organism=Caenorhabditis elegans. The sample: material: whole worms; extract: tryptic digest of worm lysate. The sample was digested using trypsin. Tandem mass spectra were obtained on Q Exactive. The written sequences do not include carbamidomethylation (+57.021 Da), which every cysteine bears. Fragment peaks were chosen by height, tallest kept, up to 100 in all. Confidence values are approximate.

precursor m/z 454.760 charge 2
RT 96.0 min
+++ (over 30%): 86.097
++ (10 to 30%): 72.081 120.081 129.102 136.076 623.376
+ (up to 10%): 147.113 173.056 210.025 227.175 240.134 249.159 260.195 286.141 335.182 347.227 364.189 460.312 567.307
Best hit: DGLYISLK
Estimated confidence: 0.99
Mods: none
Elemental formula: C42H69N9O13
Monoisotopic mass: 907.5015 Da
Explained intensity: 77%
Bond coverage: 6 of 7
Protein: Ubiquitin carboxyl-terminal hydrolase (usp-5, A0A8D9I6U5)
Stretches of unproven order: D1-G2
Peaks accounted for:
- 147.11: y1+
- 260.20: y2+
- 347.23: y3+
- 460.31: y4+
- 623.38: y5+
- 173.06: b2+
- 286.14: b3+
- 129.10: y1-H2O+
- 364.19: internal-YIS
- 86.10: imm(L/I)
- 136.08: imm(Y)